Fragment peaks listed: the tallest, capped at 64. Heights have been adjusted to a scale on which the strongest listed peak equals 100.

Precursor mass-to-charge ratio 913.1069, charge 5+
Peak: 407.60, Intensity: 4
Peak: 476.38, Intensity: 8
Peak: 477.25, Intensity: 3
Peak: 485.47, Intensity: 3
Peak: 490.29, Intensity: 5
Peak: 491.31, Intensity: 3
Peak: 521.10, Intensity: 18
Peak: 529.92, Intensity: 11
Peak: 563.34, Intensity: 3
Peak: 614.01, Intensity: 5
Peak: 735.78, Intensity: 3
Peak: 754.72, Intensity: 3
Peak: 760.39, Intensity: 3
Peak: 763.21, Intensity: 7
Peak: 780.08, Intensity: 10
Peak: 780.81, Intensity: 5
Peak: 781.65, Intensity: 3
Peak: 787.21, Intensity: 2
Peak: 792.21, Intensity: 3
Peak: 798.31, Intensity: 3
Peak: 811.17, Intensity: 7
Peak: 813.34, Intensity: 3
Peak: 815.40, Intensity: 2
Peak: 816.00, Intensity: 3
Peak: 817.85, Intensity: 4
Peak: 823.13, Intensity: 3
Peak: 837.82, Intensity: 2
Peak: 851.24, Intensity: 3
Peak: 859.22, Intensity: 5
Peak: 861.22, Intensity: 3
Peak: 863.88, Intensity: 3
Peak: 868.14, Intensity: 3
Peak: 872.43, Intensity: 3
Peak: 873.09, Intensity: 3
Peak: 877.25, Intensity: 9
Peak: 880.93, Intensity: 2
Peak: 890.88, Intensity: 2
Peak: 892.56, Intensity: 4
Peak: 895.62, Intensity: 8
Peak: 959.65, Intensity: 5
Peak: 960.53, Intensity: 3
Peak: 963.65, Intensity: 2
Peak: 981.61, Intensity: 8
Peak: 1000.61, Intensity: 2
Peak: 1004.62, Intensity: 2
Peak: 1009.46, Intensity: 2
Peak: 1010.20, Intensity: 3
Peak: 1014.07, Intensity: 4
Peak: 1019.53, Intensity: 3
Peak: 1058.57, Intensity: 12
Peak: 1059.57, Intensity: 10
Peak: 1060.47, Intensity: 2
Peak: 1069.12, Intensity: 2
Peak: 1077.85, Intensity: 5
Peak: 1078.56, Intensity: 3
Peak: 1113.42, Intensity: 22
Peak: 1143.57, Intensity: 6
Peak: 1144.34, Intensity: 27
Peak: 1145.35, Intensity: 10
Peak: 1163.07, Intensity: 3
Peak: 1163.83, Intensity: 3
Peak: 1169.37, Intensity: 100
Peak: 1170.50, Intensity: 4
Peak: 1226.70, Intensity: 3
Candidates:
1. (tmt)-IFPPESSAPAPLALPLSVTSAPTAVNSSAPADK(tmt)PLSNMK(tmt) 90%
Elemental formula: C197[13C]12H341N46[15N]3O61S
Monoisotopic mass: 4560.5122 Da
Precursor error: -3.1 ppm
Share of listed intensity explained: 11%
Cleavages seen: 5 of 38
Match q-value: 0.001
Species: Mus musculus
Order not shown by the fragments: I1-E5, S6-A8, P9-A10, P11-L14, P15-A29, P30-K39
Fragment assignments: b8+ at 1058.57, b8++ at 529.92, y10++ at 780.08, y25+++ at 981.61, b5+ at 813.34, b10+ at 1226.70

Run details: Source organism: Mus musculus. CAPTURE2.0 biotin pull-down eluates digested on S-Trap micro columns, TMTsixplex labelled and pooled; nanoLC on ACQUITY BEH C18 column coupled to Orbitrap Eclipse Tribrid, LC-MS/MS. Recorded for this sample: strain: embryonic stem cells; material: cells; extract: CAPTURE2.0 biotin pull-down (biotinylated dCas9 with MIR-targeting sgRNAs). Digestion enzyme: trypsin. The instrument was Orbitrap Eclipse, and the fragmentation method was CID. Fragment m/z values are accurate only to about 0.5.